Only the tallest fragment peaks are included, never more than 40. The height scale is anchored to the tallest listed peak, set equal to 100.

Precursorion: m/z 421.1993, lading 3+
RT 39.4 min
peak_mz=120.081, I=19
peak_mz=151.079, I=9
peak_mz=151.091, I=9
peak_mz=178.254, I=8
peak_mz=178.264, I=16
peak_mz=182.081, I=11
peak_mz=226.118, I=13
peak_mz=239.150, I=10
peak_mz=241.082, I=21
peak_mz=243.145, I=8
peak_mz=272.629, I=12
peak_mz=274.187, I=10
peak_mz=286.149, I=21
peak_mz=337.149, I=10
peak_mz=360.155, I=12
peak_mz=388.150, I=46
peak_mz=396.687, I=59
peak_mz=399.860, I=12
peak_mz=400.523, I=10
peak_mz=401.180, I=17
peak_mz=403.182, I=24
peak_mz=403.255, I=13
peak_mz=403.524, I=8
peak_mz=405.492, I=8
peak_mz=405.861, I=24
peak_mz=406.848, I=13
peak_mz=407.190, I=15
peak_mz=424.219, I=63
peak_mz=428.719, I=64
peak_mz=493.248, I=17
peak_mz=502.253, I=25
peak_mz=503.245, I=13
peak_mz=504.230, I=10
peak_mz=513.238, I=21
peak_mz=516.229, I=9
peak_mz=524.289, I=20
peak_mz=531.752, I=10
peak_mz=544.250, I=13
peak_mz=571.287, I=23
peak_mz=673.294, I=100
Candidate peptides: {"EEFREFNKY": 0.99}
Monoisotopic mass: 1260.5775 Da | Precursor mass error: -1.1 ppm | Matched intensity: 58% | Backbone bonds with an ion: 5 of 8 | Protein: Lysine-specific demethylase 4C (KDM4C, Q9H3R0) | Residues: 24-32 | Observed mass: 1260.576 Da
Ion assignments:
- y1, 182.081
- y3, 424.219
- y4, 571.287
- y4++, 286.149
- y6++, 428.719
- y7++, 502.253
- y3-NH3, 407.190
- y7-H2O++, 493.248
- b2-H2O, 241.082
- b3-H2O, 388.150
- b4-H2O, 544.250
- b4-H2O++, 272.629
- b5-H2O, 673.294
- b5-H2O++, 337.149
- b8-H2O++, 531.752
- internal-NK, 243.145
- F immonium, 120.081

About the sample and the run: organism=Homo sapiens. Experimental condition: material: brain tumor tissue; clinical group: medulloblastoma; extract: HLA class I immunoprecipitation (W6/32). Digestion protocol: none (no protease). Fragment spectra were generated by CID and measured on Orbitrap Fusion Lumos.